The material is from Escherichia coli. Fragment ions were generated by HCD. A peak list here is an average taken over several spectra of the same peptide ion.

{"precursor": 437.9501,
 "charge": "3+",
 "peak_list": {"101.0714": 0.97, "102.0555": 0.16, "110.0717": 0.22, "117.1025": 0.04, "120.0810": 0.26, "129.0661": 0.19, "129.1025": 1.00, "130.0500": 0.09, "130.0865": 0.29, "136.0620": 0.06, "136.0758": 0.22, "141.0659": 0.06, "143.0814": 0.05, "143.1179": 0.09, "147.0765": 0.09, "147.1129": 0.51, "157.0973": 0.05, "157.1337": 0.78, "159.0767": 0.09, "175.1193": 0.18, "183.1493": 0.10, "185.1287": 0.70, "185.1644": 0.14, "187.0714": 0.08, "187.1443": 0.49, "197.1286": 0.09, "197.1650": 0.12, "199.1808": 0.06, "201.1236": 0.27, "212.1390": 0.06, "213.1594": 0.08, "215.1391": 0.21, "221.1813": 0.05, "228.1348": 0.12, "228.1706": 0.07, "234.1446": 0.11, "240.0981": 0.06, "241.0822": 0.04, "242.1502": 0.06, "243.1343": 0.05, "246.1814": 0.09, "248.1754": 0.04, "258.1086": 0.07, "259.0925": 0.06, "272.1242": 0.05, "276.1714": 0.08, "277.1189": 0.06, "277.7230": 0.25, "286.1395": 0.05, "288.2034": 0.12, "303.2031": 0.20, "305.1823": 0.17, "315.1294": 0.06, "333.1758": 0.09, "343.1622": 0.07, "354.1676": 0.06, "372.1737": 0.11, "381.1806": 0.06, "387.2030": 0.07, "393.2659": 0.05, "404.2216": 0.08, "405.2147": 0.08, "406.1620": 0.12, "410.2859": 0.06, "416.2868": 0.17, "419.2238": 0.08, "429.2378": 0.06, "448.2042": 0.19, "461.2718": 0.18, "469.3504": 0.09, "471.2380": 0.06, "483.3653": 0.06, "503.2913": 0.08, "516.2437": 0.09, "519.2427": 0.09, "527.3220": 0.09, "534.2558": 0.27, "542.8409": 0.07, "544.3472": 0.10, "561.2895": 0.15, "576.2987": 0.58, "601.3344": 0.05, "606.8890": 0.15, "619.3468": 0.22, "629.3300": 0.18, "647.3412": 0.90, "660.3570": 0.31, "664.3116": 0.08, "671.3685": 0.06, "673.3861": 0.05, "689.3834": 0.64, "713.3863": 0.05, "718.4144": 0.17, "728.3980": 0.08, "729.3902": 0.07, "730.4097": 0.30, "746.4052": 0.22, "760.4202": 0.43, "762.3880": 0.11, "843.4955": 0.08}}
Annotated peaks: 147.11 [y1 +K], 246.18 [y2 +V], 303.20 [y3 +G], 416.29 [y4 +L], 544.35 [y5 +Q], 673.39 [y6 +E], 730.41 [y7 +G], 843.50 [y8 +I], 542.84 [y10++ +KI], 606.89 [y11++ +K], 228.17 [b2 +VK], 469.35 [b4 +KI], 129.10 [y1-H2O], 130.09 [y1-NH3], 527.32 [y5-NH3], 713.39 [y7-NH3], 101.07 [imm. Q], 102.06 [imm. E]
Best hit: VKKIIGEQLGVK (90%)
Modified residues: none | Formula: C60H110N16O16 | Matched intensity: 26% | Cleavages seen: 10 of 11 | From protein: Acyl carrier protein (acpP, P0A6A8) | Species: Escherichia coli